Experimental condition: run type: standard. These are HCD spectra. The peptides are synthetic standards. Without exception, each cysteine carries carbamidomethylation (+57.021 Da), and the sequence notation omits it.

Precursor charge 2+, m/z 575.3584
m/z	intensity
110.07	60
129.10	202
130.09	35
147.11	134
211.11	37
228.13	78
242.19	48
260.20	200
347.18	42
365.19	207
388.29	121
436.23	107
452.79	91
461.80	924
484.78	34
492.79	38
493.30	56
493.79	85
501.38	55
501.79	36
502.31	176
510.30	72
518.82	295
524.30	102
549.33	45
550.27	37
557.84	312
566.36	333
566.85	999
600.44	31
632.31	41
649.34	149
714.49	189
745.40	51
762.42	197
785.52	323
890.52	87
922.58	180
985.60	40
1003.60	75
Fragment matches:
- 147.11: y1 +K
- 260.20: y2 +L
- 388.29: y3 +K
- 501.38: y4 +I
- 600.44: y5 +V
- 714.49: y6 +N
- 785.52: y7 +A
- 922.58: y8 +H
- 461.80: y8++
- 518.82: y9++ +N
- 228.13: b2 +LN
- 365.19: b3 +H
- 436.23: b4 +A
- 550.27: b5 +N
- 649.34: b6 +V
- 762.42: b7 +I
- 890.52: b8 +K
- 1003.60: b9 +L
- 502.31: b9++
- 129.10: y1-H2O
- 130.09: y1-NH3
- 242.19: y2-H2O
- 510.30: y9-NH3++
- 211.11: b2-NH3
- 347.18: b3-H2O
- 632.31: b6-NH3
- 745.40: b7-NH3
- 985.60: b9-H2O
- 493.30: b9-H2O++
- 493.79: b9-NH3++
- 566.36: prec-H2O++
- 566.85: prec-NH3++
- 110.07: Imm-H
Potential peptides:
  LNHANVIKLK: 99%
Chemical formula: C52H92N16O13 | Monoisotopic mass: 1148.7030 Da | Precursor mass error: -0.6 ppm | Share of listed intensity explained: 90%